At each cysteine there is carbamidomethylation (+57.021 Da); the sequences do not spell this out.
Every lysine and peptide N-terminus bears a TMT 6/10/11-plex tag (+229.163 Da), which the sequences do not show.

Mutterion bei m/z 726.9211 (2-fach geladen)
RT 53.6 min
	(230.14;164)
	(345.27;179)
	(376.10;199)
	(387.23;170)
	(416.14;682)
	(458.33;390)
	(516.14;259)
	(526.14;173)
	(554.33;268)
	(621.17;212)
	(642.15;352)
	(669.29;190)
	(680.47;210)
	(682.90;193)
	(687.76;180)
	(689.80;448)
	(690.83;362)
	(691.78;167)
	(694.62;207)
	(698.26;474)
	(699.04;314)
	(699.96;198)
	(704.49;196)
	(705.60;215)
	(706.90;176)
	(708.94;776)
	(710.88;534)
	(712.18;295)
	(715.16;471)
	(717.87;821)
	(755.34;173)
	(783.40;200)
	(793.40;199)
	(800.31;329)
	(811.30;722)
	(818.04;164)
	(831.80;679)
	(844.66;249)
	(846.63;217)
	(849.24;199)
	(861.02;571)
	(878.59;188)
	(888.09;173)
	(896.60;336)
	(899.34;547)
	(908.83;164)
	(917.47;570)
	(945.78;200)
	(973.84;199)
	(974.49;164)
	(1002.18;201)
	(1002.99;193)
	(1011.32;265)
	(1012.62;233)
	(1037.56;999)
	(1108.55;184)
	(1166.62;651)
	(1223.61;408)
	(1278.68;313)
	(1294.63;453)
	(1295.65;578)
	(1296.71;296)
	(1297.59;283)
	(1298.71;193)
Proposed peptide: GPGLGSLPEAGLR (0.99)
Matched intensity: 34%
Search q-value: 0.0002
Neutral mass: 1451.828 Da
Order taken from the database: P2-G3, G5-S6, P8-E9, G11-L12
What each peak is: 345.27 = y3 | 416.14 = y4 | 526.14 = a4 or y11-18^2+ | 554.33 = b4 | 642.15 = y6 | 698.26 = b6 | 717.87 = precursor-18^2+ | 755.34 = y7 | 783.40 = a7 | 793.40 = b7-18 | 811.30 = b7 | 899.34 = y9 | 1012.62 = y10 | 1037.56 = b9 | 1108.55 = b10 | 1166.62 = y12 | 1278.68 = b12

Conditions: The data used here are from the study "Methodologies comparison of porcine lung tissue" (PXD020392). Species: Sus scrofa domesticus. The study compares lung proteomes of control pigs and pigs that breathed hydrogen sulfide, using this as a test case for MS2, SPS-MS3 and real-time-search MS3 acquisition of TMT-labelled peptides. All conditions are pooled in one TMT 11-plex, so each run holds a mix of control and H2S samples and differs only in acquisition method. Experimental condition: material: lung tissue; tmt mix: control and hydrogen sulfide inhalation lung samples; fraction: fraction 4. Protein digestion was performed with trypsin. The spectra come from Orbitrap Fusion Lumos, and fragmentation was by CID. Fragments were measured at unit resolution, so match them within 0.5 m/z.